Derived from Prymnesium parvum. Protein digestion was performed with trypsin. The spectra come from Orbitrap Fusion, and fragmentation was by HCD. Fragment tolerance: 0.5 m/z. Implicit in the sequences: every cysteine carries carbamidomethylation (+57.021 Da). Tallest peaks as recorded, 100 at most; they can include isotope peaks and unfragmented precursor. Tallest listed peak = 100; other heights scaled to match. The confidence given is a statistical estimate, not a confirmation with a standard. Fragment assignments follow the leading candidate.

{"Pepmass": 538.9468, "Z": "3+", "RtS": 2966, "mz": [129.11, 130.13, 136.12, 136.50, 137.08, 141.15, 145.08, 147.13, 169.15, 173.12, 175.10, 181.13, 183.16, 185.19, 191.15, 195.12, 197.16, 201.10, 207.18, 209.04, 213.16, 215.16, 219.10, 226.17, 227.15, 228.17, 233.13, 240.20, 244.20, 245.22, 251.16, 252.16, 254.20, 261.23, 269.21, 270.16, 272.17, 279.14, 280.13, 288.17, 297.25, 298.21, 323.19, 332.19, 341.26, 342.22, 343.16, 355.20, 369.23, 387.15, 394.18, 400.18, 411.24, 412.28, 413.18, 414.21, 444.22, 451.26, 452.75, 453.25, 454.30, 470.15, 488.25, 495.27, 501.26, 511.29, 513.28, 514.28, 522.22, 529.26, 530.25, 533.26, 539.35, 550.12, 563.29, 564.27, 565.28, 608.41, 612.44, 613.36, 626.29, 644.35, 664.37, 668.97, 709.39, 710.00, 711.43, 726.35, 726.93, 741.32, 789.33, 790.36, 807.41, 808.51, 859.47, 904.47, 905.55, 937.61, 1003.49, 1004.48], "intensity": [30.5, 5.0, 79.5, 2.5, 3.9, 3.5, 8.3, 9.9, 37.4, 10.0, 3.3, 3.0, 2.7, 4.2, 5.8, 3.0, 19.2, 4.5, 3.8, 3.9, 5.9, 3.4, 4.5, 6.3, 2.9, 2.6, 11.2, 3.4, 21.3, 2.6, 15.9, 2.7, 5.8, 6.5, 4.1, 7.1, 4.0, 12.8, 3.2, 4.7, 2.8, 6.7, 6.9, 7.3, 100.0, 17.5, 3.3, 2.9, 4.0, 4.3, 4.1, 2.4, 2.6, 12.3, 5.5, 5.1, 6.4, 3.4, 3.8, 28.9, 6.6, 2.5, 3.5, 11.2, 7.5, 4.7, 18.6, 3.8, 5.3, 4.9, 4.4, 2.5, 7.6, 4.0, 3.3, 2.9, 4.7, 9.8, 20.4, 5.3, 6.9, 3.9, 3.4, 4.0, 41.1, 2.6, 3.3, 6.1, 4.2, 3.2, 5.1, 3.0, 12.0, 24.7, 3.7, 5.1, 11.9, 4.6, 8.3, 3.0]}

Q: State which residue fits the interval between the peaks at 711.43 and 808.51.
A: Difference 97.08, in line with proline (P) (residue mass 97.05).

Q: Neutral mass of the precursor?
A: The calculation (m/z − 1.00728) × 3 returns 1613.819 Da.

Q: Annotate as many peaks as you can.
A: 147.13 = y1 +K, 244.20 = y2 +P, 341.26 = y3 +P, 412.28 = y4 +A, 513.28 = y5 +T, 612.44 = y6 +V, 711.43 = y7 +V, 808.51 = y8 +P, 937.61 = y9 +E, 279.14 = b2 +YD, 394.18 = b3 +D, 451.26 = b4 +G, 807.41 = b7 +VKE, 904.47 = b8 +P, 452.75 = b8(2+), 1003.49 = b9 +V, 129.11 = y1-H2O, 495.27 = y5-H2O, 251.16 = a2, 136.12 = Y immonium, 514.28 = y5 isotope, 613.36 = y6 isotope, 1004.48 = b9 isotope

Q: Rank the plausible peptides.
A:
1) YDDGVKEPVVTAPPK (0.99)